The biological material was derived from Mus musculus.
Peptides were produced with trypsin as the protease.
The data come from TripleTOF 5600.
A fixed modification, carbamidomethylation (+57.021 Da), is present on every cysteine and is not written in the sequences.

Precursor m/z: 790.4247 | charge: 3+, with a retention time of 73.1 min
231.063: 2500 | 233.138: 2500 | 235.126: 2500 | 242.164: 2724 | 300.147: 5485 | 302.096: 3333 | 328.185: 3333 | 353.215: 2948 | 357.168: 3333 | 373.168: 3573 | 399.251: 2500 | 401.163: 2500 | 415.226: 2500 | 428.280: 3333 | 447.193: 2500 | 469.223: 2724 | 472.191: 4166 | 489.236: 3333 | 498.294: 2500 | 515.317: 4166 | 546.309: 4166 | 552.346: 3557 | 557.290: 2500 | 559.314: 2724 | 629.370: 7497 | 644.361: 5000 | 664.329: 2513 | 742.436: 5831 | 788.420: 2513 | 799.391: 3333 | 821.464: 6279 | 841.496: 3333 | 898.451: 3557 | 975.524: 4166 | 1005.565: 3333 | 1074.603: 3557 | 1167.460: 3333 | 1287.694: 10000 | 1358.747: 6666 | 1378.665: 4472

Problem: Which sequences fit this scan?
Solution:
  DDAVALVDVIAPSDFVLNSPIAK | 99%

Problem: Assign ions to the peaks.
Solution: b2 = 231.06 | b3 = 302.10 | internal LVD = 328.19 | b4 = 401.16 | y4 = 428.28 | y5-NH3 = 498.29 | y5 = 515.32 | y6 = 629.37 | y12²⁺ = 644.36 | y7 = 742.44 | b8 = 799.39 | b9 = 898.45 | y12 = 1287.69 | y13 = 1358.75

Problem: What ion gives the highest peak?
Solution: What appears at m/z 1287.694 is y12, namely the last 12 residues (PSDFVLNSPIAK), charge 1+.

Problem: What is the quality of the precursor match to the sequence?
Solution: Using the theoretical m/z of 790.4248, one obtains an error of -0.1 ppm.